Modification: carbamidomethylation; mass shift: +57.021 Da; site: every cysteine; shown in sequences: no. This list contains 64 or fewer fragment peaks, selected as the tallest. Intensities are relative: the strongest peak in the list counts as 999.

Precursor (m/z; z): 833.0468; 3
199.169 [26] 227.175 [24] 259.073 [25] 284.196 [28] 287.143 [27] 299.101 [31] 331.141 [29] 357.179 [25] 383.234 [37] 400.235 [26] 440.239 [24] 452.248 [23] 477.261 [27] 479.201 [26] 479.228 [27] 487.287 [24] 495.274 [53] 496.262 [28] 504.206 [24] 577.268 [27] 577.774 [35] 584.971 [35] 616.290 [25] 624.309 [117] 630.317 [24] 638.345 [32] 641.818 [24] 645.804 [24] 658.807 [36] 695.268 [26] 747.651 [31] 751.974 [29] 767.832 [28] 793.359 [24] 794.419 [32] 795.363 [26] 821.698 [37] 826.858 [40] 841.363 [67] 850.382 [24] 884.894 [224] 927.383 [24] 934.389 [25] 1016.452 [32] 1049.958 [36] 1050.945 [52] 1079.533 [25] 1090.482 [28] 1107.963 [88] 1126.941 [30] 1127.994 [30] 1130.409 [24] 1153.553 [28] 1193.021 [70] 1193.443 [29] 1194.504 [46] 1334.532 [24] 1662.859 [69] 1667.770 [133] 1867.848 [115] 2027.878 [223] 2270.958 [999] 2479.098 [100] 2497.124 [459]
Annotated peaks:
495.274,y4
624.309,y5
794.419,y7
1153.553,y10
577.268,y10++
645.804,y11++
767.832,y13++
841.363,y14++
884.894,y15++
1867.848,y16
2027.878,y17
1049.958,y18++
2270.958,y20
227.175,b2
284.196,b3
452.248,b5-H2O
2497.124,precursor
331.141,internal ACV
357.179,internal LGDA
577.774,y10++ M+1
Rank 1: LLGDACVSFDEHCAQGIEPNHK - high, 99%
Mods: only the fixed ones; Molecular formula: C105H161N31O36S2; Theoretical neutral mass: 2496.1162 Da; Matched intensity: 62%; Backbone bonds with an ion: 13 of 21; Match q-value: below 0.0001; Protein: Fumarate hydratase class II (fumC, A0A1J7CDX7); Position in protein: 376-397; Taxon: Flavobacterium johnsoniae; Order not shown by the fragments: D10-E11, C13-Q15, G16-I17, P19-K22

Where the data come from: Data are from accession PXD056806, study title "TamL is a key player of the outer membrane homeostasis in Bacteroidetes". The sample was prepared from Flavobacterium johnsoniae. Experimental condition: medium: CYE medium. Digest: trypsin. Instrument of acquisition: timsTOF Pro.